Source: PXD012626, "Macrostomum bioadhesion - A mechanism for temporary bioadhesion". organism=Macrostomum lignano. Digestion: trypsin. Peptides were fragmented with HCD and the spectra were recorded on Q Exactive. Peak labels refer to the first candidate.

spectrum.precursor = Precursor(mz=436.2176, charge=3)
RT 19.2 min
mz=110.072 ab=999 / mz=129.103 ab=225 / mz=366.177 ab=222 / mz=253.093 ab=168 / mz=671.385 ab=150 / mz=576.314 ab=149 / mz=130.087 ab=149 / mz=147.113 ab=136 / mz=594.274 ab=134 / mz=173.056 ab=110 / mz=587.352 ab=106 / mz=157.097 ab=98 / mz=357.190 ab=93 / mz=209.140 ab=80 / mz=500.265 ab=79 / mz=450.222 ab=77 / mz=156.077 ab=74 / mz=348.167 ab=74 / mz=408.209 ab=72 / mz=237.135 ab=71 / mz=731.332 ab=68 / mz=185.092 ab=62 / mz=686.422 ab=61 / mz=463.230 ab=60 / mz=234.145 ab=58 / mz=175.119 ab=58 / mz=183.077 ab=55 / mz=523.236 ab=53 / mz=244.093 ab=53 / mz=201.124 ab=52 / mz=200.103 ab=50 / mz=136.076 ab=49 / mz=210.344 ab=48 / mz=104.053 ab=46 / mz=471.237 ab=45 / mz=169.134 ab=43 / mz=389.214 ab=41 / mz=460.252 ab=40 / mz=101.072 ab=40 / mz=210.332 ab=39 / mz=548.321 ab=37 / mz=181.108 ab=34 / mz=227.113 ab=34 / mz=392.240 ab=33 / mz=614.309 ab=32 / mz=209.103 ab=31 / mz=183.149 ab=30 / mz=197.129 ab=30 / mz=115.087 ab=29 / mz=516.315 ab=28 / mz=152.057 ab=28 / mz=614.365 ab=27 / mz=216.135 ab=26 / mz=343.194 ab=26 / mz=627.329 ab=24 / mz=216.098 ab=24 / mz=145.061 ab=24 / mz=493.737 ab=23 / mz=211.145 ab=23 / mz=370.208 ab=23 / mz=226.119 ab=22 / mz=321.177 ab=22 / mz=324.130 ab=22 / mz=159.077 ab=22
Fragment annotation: {"y1 +K": 147.11, "y2 +S": 234.15, "y3 +S": 321.18, "y4 +S": 408.21, "y5 +D": 523.24, "y6 +A": 594.27, "y7 +H": 731.33, "y9++ +PL": 471.24, "b2 +HD": 253.09, "b3 +I": 366.18, "b4 +P": 463.23, "b5 +L": 576.31, "b6++ +H": 357.19, "b8++ +AD": 450.22, "b9++ +S": 493.74, "y1-H2O": 129.10, "y1-NH3": 130.09, "y2-H2O": 216.14, "b3-H2O": 348.17, "a5": 548.32, "internal HA-CO": 181.11, "internal IP-CO": 183.15, "internal HA": 209.10, "internal IP": 211.15, "internal HAD": 324.13, "imm H": 110.07}
Candidate: HDIPLHADSSSK
Reliability: 0.99
Not ruled out: none
Formula: C55H87N17O20
Theoretical neutral mass: 1305.6313 Da
Precursor mass error: -0.3 ppm
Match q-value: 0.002
Measured neutral mass: 1305.631 Da
Peptide ends: one end was not made by the enzyme
Stretches of unproven order: H1-D2